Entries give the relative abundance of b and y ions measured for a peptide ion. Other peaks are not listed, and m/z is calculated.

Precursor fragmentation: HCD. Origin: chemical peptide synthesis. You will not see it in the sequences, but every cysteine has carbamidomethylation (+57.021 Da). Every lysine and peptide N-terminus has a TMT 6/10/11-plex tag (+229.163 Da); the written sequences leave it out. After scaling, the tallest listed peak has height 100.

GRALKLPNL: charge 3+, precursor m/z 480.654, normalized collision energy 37
```
132.102 (4) y(1)
222.150 (8) b(2)²⁺
246.145 (7) y(2)
257.669 (1) b(3)²⁺
314.211 (1) b(4)²⁺
343.198 (25) y(3)
443.293 (100) b(2)
456.282 (3) y(4)
492.840 (7) b(5)²⁺
499.334 (3) y(7)²⁺
549.382 (6) b(6)²⁺
597.908 (2) b(7)²⁺
627.414 (4) b(4)
654.929 (4) b(8)²⁺
813.540 (2) y(5)
926.624 (2) y(6)
997.661 (1) y(7)
```

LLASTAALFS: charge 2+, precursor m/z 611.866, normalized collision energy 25
```
253.118 (45) y(2)
366.202 (2) y(3)
456.338 (2) b(2)
527.375 (3) b(3)
614.407 (1) b(4)
715.455 (5) b(5)
786.492 (15) b(6)
857.529 (100) b(7)
970.613 (66) b(8)
```

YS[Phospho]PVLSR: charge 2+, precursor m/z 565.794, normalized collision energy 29
```
175.119 (19) y(1)
262.151 (14) y(2)
375.235 (16) y(3)
393.234 (7) b(1)
560.232 (26) b(2)
571.356 (100) y(5)
738.355 (1) y(6)
756.353 (10) b(4)
869.437 (6) b(5)
```

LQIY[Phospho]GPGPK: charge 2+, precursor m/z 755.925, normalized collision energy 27
```
343.254 (100) b(1)
376.276 (15) y(1)
464.231 (2) y(6)²⁺
471.313 (73) b(2)
473.328 (55) y(2)
520.773 (1) y(7)²⁺
530.350 (7) y(3)
584.397 (41) b(3)
584.802 (8) y(8)²⁺
627.403 (31) y(4)
684.424 (34) y(5)
827.427 (17) b(4)
884.448 (13) b(5)
927.454 (19) y(6)
1038.522 (14) b(7)
1040.538 (18) y(7)
1168.596 (4) y(8)
```

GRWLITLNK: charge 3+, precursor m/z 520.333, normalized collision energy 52
```
222.150 (100) b(2)²⁺
287.192 (31) b(1)
315.190 (26) b(3)²⁺
371.732 (21) b(4)²⁺
376.276 (66) y(1)
428.274 (10) b(5)²⁺
443.293 (48) b(2)
478.798 (8) b(6)²⁺
490.319 (71) y(2)
603.403 (19) y(3)
629.372 (10) b(3)
704.450 (16) y(4)
742.456 (11) b(4)
817.534 (5) y(5)
855.540 (3) b(5)
1183.715 (2) b(8)
```

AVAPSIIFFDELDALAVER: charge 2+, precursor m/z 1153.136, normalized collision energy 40
```
175.119 (35) y(1)
301.207 (100) b(1)
304.162 (4) y(2)
400.276 (88) b(2)
403.230 (3) y(3)
471.313 (56) b(3)
474.267 (9) y(4)
568.366 (2) b(4)
587.351 (5) y(5)
655.398 (19) b(5)
658.388 (81) y(6)
768.482 (21) b(6)
773.415 (5) y(7)
881.566 (15) b(7)
886.499 (10) y(8)
1015.542 (29) y(9)
1028.634 (5) b(8)
1130.569 (6) y(10)
1277.637 (6) y(11)
1290.729 (2) b(10)
1424.706 (9) y(12)
1537.790 (6) y(13)
1834.958 (11) y(16)
1905.996 (3) y(17)
```

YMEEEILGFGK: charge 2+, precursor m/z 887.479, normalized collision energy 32
```
376.276 (21) y(1)
393.234 (52) b(1)
433.297 (53) y(2)
524.274 (27) b(2)
580.366 (26) y(3)
637.387 (100) y(4)
653.317 (37) b(3)
750.471 (68) y(5)
782.359 (34) b(4)
863.555 (33) y(6)
911.402 (75) b(5)
992.598 (26) y(7)
1024.486 (68) b(6)
1121.640 (25) y(8)
1137.570 (50) b(7)
1194.591 (24) b(8)
1250.683 (22) y(9)
1341.660 (16) b(9)
1381.724 (29) y(10)
1398.681 (6) b(10)
```

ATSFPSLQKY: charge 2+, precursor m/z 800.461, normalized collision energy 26
```
301.207 (27) b(1)
402.255 (18) b(2)
482.787 (3) y(6)²⁺
489.287 (23) b(3)
539.339 (18) y(2)
556.321 (2) y(7)²⁺
636.355 (70) b(4)
667.398 (15) y(3)
709.924 (58) b(9)²⁺
733.408 (4) b(5)
780.482 (7) y(4)
820.440 (7) b(6)
867.514 (8) y(5)
933.524 (10) b(7)
964.567 (100) y(6)
1061.583 (10) b(8)
1111.635 (18) y(7)
1198.667 (19) y(8)
1299.715 (29) y(9)
```